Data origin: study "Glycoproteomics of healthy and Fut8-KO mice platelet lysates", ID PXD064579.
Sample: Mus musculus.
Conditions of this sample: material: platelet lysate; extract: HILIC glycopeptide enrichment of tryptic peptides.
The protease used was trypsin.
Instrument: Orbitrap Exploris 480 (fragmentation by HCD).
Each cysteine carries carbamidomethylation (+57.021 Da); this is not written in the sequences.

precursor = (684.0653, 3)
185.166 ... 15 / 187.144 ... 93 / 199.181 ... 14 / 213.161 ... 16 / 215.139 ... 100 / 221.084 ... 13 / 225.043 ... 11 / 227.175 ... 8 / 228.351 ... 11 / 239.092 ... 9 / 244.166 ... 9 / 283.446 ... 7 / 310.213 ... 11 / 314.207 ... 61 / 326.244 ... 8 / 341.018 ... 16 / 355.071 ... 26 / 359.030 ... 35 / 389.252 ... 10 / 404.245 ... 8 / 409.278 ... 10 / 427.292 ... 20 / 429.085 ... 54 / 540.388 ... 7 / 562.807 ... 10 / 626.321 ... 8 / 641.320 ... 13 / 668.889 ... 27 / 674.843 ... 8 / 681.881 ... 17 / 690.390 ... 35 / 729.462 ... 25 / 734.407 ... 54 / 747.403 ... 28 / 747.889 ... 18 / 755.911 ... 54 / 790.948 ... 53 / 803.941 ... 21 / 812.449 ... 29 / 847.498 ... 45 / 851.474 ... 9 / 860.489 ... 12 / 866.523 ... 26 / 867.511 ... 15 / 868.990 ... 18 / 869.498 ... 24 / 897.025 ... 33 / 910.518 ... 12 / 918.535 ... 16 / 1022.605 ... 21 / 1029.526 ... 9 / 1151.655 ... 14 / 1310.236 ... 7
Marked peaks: y3 +NKK 389.252, y7 729.462, y8 +H 866.523, y10 +GV 1022.605, y11 +E 1151.655, y13(2+) +GK[Carbamyl] 690.390, y14(2+) +M 755.911, y15(2+) +L 812.449, y16(2+) +L 868.990, y17(2+) +V 918.535, b2 +TL 215.139, b3 +V 314.207, b4 +L 427.292, y13-NH3(2+) 681.881, y14-NH3(2+) 747.403, y15-NH3(2+) 803.941, y16-NH3(2+) 860.489, b4-H2O 409.278, a2 187.144, LV-CO internal 185.166, LL-CO internal 199.181, LV internal 213.161, LL internal 227.175, LVL internal 326.244, y16(2+) iso1 869.498
Plausible peptides:
- TLVLLMGK[Carbamyl]EGVHGGLINKK	very likely
PTMs: carbamylation on K8 | Mass error: -1.4 ppm | Intensity explained: 56% | Cleavages seen: 10 of 18 | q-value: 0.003 | Species: Mus musculus | Residues whose order the peaks leave open: T1-L2, G7-K8, G10-V11, G13-I16, N17-K19